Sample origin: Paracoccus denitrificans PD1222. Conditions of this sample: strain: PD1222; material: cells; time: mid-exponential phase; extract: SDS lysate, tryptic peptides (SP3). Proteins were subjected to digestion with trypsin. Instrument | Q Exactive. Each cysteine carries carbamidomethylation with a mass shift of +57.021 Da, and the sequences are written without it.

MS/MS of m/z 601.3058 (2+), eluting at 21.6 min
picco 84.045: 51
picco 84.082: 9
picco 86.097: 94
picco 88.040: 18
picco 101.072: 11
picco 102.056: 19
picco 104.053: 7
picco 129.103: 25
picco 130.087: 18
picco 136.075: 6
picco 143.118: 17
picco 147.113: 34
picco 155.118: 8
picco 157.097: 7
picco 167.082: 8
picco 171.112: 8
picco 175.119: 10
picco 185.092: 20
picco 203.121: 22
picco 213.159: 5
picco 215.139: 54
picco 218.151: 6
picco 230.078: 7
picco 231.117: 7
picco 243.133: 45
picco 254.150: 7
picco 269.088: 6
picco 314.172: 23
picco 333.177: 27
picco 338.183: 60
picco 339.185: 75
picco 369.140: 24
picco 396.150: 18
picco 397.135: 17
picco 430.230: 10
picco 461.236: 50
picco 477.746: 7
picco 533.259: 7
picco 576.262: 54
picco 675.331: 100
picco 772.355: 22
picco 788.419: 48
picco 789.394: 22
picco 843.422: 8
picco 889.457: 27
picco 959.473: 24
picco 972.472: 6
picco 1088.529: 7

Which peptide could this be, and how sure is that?
#1 IEAVQQAEDAK | 99%

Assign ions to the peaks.
L/I immonium 86.10, a2 215.14, E-H2O immonium 84.05, b2 243.13, y1 147.11, y3 333.18, y1-H2O 129.10, y9 959.47, b3 314.17, y7-NH3 772.36, E immonium 102.06, y1-NH3 130.09, D immonium 88.04, Q immonium 101.07, K-NH3 immonium 84.08, y5 533.26, y10 1088.53, y2 218.15